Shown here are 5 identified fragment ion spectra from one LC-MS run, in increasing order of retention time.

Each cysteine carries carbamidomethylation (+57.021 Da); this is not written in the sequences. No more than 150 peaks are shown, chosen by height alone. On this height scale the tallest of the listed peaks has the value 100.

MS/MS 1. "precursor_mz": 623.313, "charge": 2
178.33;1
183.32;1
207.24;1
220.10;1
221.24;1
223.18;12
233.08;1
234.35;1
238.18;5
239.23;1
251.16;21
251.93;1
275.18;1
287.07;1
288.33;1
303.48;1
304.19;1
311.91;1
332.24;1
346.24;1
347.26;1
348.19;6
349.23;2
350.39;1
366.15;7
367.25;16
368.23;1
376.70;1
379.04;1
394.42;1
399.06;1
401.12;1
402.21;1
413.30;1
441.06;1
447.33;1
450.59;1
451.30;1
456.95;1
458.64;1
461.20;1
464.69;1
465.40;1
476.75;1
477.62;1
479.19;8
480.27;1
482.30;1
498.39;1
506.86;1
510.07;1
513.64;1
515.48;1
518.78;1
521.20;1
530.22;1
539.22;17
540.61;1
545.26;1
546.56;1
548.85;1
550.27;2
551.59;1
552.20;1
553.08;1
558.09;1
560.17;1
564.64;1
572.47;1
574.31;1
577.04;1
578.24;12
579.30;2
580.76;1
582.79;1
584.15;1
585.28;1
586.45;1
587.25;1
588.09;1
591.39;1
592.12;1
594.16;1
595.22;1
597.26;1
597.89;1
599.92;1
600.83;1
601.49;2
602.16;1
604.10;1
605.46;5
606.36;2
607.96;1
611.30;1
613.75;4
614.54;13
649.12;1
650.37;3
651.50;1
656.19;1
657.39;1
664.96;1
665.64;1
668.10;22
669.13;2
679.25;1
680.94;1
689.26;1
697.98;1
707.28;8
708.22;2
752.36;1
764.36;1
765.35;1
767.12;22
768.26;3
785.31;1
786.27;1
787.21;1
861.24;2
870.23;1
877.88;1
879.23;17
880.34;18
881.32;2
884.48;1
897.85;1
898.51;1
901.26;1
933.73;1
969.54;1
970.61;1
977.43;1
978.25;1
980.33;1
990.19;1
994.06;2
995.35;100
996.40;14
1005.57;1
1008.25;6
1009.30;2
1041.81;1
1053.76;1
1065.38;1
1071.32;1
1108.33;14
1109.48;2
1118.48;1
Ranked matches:
#1 HIDLVEGDEGR(+6.02) (confidence 99%)
Modified residues: a heavy SILAC label on R11; Organism: Mus musculus; Order taken from the database: G7-D8, G10-R11
What each peak is:
  238.18 y2
  367.25 y3
  539.22 y5
  668.10 y6
  767.12 y7
  880.34 y8
  995.35 y9
  1108.33 y10
  251.16 b2
  366.15 b3
  479.19 b4
  578.24 b5
  707.28 b6
  879.23 b8
  1008.25 b9
  650.37 y6-H2O
  348.19 b3-H2O
  223.18 a2
  614.54 prec-H2O 2+
  368.23 y3 iso1
  480.27 b4 iso1
  579.30 b5 iso1
  651.50 y6-H2O iso1
  669.13 y6 iso1
  708.22 b6 iso1
  768.26 y7 iso1
  881.32 y8 iso1
  996.40 y9 iso1
  1009.30 b9 iso1
  1109.48 y10 iso1

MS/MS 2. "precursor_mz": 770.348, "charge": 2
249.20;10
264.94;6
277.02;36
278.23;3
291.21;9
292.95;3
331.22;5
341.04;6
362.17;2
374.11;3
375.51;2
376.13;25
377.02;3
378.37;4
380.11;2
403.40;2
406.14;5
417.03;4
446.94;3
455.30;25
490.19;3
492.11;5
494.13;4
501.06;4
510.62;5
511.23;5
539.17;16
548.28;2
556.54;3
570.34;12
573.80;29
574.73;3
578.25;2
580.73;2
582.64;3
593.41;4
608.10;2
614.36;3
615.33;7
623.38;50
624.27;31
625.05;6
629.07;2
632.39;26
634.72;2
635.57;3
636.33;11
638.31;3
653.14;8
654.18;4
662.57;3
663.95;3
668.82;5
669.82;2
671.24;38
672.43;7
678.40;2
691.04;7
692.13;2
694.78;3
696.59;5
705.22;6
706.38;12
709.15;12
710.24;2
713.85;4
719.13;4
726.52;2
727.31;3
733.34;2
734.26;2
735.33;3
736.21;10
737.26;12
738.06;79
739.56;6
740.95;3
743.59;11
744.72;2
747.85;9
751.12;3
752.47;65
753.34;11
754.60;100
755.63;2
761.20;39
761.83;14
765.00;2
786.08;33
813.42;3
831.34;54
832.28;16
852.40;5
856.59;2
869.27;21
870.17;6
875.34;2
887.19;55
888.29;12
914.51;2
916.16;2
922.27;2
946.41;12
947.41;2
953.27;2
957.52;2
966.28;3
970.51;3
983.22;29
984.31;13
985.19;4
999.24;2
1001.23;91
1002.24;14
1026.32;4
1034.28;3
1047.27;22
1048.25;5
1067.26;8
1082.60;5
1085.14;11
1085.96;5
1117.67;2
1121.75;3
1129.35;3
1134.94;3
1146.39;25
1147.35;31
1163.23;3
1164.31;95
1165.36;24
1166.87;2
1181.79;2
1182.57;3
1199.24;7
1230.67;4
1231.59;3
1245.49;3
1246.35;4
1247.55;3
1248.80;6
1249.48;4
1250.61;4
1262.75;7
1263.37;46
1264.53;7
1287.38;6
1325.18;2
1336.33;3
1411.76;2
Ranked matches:
#1 LYVYNTDTDNCR(+6.02) (confidence 99%)
Modified residues: a heavy SILAC label on R12; Organism: Mus musculus; Order taken from the database: L1-Y2, T8-N10, C11-R12
What each peak is:
  341.04 y2
  671.24 y5
  786.08 y6
  887.19 y7
  1001.23 y8
  1164.31 y9
  1263.37 y10
  632.39 y10 2+
  277.02 b2
  376.13 b3
  539.17 b4
  869.27 b7
  983.22 y8-H2O
  1146.39 y9-H2O
  1147.35 y9-NH3
  573.80 y9-H2O 2+
  1245.49 y10-H2O
  1246.35 y10-NH3
  636.33 b5-NH3
  736.21 b6-H2O
  737.26 b6-NH3
  953.27 b8-NH3
  511.23 a4
  653.14 b5 or y5-H2O
  761.20 prec-H2O 2+
  377.02 b3 iso1
  672.43 y5 iso1
  888.29 y7 iso1
  984.31 y8-H2O iso1
  1002.24 y8 iso1
  1165.36 y9 iso1
  1264.53 y10 iso1

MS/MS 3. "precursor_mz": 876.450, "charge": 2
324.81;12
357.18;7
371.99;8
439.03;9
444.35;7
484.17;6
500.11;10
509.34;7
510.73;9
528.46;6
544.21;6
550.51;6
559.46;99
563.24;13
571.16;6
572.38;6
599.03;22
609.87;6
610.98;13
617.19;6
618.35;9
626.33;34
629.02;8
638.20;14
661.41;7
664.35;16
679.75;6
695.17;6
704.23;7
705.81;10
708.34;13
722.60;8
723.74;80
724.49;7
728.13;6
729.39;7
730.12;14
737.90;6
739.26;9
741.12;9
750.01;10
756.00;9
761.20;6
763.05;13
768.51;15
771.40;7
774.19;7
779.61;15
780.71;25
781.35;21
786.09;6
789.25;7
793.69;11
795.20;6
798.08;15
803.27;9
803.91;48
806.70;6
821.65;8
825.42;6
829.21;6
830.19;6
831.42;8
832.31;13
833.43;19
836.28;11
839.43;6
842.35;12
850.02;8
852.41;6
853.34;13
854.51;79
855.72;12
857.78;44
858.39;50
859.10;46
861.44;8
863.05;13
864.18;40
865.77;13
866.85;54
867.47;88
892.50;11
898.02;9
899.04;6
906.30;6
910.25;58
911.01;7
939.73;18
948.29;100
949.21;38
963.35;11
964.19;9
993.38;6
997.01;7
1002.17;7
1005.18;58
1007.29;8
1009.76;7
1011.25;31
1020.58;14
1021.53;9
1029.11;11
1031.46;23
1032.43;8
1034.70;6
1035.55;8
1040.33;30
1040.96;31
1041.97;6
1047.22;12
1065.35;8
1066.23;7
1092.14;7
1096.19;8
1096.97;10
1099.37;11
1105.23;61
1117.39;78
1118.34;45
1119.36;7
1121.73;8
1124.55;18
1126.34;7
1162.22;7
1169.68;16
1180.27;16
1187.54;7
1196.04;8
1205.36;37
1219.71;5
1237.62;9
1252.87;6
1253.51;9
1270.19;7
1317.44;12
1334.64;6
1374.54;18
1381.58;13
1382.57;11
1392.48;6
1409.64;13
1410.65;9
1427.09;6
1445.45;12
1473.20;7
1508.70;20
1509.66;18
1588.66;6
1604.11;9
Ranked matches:
#1 QIQEEITGNTEALSGR(+6.02) (confidence 99%)
Modified residues: a heavy SILAC label on R16; Organism: Mus musculus; Order taken from the database: Q1-I2, Q3-E4, A12-R16
What each peak is:
  509.34 y5
  638.20 y6
  739.26 y7
  853.34 y8
  910.25 y9
  1011.25 y10
  1124.55 y11
  1253.51 y12
  756.00 y14 2+
  842.35 b7
  892.50 y9-H2O
  724.49 b6-NH3
  825.42 b7-NH3
  1409.64 b13-H2O
  867.47 prec-H2O 2+

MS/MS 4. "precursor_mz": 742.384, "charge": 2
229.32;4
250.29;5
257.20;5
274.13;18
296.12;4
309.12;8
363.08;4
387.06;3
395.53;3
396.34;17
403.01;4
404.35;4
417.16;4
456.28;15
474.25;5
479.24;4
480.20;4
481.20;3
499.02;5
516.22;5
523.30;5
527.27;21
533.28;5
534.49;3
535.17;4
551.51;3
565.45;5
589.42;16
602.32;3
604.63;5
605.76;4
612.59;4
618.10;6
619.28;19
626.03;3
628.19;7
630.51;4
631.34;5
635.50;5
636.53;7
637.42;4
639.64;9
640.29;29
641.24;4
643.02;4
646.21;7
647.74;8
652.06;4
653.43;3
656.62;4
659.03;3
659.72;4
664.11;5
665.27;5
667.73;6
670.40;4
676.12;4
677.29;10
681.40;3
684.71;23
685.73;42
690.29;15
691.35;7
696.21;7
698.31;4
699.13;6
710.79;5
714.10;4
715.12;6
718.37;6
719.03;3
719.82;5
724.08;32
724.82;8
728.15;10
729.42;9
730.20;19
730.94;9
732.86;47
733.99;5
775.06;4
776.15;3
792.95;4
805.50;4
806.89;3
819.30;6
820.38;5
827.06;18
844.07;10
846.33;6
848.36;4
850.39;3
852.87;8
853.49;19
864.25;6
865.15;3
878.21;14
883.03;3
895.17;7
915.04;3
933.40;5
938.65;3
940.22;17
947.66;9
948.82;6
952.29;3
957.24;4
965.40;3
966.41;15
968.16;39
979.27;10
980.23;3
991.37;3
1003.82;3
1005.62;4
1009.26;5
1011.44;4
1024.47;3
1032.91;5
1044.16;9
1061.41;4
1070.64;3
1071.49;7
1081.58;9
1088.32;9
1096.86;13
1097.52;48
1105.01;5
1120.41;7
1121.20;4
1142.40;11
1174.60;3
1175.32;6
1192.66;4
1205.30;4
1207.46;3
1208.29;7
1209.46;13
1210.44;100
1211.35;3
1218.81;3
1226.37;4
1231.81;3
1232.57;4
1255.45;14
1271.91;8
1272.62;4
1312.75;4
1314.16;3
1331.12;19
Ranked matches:
#1 ICLEDNVLMSGVK(+6.02) (confidence 99%)
Modified residues: a heavy SILAC label on K13; Organism: Mus musculus; Order taken from the database: N6-V7, V12-K13
What each peak is:
  309.12 y3
  396.34 y4
  527.27 y5
  640.29 y6
  853.49 y8
  1097.52 y10
  1210.44 y11
  685.73 y12 2+
  274.13 b2
  516.22 b4
  631.34 b5
  1232.57 b11
  1071.49 b9-NH3
  641.24 y6 iso1
  1211.35 y11 iso1

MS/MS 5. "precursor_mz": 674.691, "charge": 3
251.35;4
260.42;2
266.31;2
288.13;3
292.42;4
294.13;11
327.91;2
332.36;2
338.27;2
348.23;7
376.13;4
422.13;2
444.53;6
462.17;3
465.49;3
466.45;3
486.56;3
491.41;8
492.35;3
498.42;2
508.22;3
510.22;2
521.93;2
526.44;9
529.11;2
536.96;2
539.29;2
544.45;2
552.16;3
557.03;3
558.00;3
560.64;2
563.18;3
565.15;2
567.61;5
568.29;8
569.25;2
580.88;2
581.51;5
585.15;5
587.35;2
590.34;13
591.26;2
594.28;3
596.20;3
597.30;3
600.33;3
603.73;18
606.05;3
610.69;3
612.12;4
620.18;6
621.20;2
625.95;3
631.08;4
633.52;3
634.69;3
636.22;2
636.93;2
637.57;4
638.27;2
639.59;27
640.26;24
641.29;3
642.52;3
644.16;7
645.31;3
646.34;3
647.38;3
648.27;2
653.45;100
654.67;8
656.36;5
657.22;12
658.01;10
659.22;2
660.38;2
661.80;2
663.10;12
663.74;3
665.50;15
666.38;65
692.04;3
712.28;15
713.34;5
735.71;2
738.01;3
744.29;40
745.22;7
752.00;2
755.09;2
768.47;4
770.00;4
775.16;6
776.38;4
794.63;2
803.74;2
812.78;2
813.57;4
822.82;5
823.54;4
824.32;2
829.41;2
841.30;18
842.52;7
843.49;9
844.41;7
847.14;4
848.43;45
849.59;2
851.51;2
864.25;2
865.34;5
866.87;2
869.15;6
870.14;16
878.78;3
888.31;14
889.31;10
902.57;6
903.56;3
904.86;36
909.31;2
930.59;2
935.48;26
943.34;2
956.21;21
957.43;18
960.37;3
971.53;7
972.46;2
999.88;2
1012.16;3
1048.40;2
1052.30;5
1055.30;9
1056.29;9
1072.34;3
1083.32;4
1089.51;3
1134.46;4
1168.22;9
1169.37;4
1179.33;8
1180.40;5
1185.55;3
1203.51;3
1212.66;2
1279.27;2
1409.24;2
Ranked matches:
#1 APEVSQYIYQVYDSILK(+6.02) (confidence 90%)
Modified residues: a heavy SILAC label on K17; Organism: Mus musculus; Order taken from the database: A1-Q6, Y7-I8, Y12-L16
What each peak is:
  744.29 y6
  843.49 y7
  971.53 y8
  1134.46 y9
  612.12 b6
  888.31 b8
  526.44 b9 2+
  590.34 b10 2+
  639.59 b11 2+
  935.48 b16 2+
  712.28 b12-H2O 2+
  870.14 b15-H2O 2+ or b8-H2O
  745.22 y6 iso1
  844.41 y7 iso1
  889.31 b8 iso1
  972.46 y8 iso1

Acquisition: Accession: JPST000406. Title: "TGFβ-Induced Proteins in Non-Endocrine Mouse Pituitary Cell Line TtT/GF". Sample species: Mus musculus. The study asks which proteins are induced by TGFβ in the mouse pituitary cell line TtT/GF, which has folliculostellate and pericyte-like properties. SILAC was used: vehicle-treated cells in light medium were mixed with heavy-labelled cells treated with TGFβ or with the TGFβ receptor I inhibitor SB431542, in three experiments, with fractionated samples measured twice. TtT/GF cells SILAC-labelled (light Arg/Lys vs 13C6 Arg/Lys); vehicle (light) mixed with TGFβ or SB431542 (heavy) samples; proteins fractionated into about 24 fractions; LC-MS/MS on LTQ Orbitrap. The peptides result from digestion with trypsin. Mass spectrometer used: LTQ Orbitrap. Fragment masses are of low resolution, good to about 0.5 m/z.